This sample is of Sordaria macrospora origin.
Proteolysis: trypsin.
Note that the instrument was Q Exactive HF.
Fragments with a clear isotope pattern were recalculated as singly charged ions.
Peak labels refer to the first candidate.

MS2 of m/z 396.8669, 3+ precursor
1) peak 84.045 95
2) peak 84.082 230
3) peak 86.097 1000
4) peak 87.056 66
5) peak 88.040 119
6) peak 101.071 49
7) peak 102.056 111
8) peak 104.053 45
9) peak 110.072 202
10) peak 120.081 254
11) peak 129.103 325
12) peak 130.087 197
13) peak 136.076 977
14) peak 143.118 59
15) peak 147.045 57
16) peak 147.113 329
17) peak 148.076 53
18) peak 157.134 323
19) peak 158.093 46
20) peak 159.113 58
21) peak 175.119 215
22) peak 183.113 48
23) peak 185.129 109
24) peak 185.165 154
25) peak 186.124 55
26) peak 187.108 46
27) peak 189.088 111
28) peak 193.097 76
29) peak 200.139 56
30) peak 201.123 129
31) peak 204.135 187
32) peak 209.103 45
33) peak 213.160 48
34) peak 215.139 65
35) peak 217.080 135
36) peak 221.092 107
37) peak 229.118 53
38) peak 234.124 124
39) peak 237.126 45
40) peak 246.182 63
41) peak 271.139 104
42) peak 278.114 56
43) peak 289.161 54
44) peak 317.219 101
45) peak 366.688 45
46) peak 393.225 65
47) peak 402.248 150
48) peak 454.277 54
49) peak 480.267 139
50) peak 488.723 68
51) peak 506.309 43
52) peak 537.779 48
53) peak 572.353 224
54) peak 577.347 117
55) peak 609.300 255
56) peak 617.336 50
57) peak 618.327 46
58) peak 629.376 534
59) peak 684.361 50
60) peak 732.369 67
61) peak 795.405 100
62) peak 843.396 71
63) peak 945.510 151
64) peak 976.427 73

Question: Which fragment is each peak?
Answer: 147.113 (y1 +K) | 317.219 (y3 +GL) | 159.113 (y3^2) | 617.336 (y5 +HY) | 732.369 (y6 +D) | 366.688 (y6^2) | 488.723 (y8^2 +DE) | 213.160 (b2 +VL) | 129.103 (y1-H2O) | 130.087 (y1-NH3) | 843.396 (y7-H2O) | 185.165 (a2) | 84.045 (Imm-E-H2O) | 84.082 (Imm-K-NH3) | 86.097 (Imm-L/I) | 88.040 (Imm-D) | 102.056 (Imm-E) | 110.072 (Imm-H) | 136.076 (Imm-Y)

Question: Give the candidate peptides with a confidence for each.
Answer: VLDEDHYGLK, probable; VLDEDHYLGK, unlikely
The peaks leave doubt about the order of one residue pair.

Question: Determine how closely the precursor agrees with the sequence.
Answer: The m/z should be 396.8680 in theory, so the error is -2.8 ppm.